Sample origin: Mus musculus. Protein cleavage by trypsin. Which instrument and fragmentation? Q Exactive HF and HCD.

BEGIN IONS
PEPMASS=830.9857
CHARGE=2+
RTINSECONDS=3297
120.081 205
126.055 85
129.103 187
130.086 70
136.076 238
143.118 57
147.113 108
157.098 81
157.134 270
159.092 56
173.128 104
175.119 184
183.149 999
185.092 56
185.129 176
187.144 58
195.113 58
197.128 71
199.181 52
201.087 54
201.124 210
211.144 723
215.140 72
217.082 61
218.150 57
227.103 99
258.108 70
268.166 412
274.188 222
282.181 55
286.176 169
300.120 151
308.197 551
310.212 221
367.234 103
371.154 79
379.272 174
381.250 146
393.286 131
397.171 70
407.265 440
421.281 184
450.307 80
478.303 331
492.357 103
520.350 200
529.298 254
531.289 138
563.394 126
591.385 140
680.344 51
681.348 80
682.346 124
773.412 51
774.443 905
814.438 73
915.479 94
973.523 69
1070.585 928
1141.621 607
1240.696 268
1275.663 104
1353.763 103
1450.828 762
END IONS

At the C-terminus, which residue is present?
Residue: arginine (R).

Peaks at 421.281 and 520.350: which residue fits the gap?
Here the gap is 99.069, a match for valine (V) with its residue mass of 99.068.

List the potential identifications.
LPPLVAPSLLEQEVR
P(correct): 99%

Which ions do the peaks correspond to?
m/z 157.10: int PS-CO
m/z 173.13: int SL-CO
m/z 175.12: y1+
m/z 183.15: a2+
m/z 185.09: int PS
m/z 195.11: int PP
m/z 201.12: int SL
m/z 211.14: b2+
m/z 258.11: int EQ
m/z 268.17: int VAP
m/z 274.19: y2+
m/z 308.20: b3+
m/z 310.21: int PLV
m/z 381.25: int PLVA
m/z 393.29: a4+
m/z 407.27: int PPLV
m/z 421.28: b4+
m/z 478.30: int PPLVA
m/z 492.36: a5+
m/z 520.35: b5+
m/z 531.29: y4+
m/z 563.39: a6+
m/z 591.39: b6+
m/z 773.41: y6+
m/z 774.44: y14++
m/z 973.52: y8+
m/z 1070.59: y9+
m/z 1141.62: y10+
m/z 1240.70: y11+
m/z 1353.76: y12+
m/z 1450.83: y13+

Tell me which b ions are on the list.
b2, b3, b4, b5 and b6.

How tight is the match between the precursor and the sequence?
Taking 830.9853 as the calculated m/z, the error equals +0.5 ppm.